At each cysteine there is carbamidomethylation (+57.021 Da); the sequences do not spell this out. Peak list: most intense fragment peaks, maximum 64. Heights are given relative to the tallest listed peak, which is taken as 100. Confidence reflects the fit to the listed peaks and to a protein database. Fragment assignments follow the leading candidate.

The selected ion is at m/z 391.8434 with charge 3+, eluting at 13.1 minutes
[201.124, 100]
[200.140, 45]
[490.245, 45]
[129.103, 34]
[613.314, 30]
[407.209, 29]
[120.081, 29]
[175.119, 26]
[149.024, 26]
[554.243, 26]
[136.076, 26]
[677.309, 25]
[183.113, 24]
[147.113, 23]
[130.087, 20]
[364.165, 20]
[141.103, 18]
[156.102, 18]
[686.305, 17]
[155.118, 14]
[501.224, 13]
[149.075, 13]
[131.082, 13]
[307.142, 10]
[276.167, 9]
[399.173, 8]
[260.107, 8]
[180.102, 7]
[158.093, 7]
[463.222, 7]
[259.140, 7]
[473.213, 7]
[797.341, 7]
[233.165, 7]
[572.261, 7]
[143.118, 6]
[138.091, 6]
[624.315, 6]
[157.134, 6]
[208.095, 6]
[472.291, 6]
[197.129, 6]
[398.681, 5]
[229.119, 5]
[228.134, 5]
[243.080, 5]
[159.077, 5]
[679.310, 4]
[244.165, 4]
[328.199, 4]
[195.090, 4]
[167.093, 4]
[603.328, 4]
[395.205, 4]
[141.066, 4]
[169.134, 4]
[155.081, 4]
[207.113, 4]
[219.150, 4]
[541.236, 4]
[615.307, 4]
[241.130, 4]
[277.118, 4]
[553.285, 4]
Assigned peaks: 147.113 -> y1, 307.142 -> y2, 364.165 -> y3, 501.224 -> y4, 572.261 -> y5, 686.305 -> y6, 229.119 -> b2, 129.103 -> y1-H2O, 130.087 -> y1-NH3, 797.341 -> y7-NH3, 399.173 -> y7-NH3^2, 201.124 -> a2
Putative peptide: DIMQNAHGCK - 0.99
Modifications: only the fixed ones | Calculated monoisotopic mass: 1172.5067 Da | Error: +1.5 ppm | Backbone bonds with an ion: 7 of 9 | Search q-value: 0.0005 | Neutral mass: 1172.508 Da | Residues the ladder does not order: D1-I2, M3-Q4

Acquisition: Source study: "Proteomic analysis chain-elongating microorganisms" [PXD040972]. Conditions of this sample: organism: Clostridium kluyveri-dominated enrichment culture; material: cell pellet; medium: mineral medium. Proteins were digested with trypsin. Instrument: Q Exactive (fragmentation by HCD).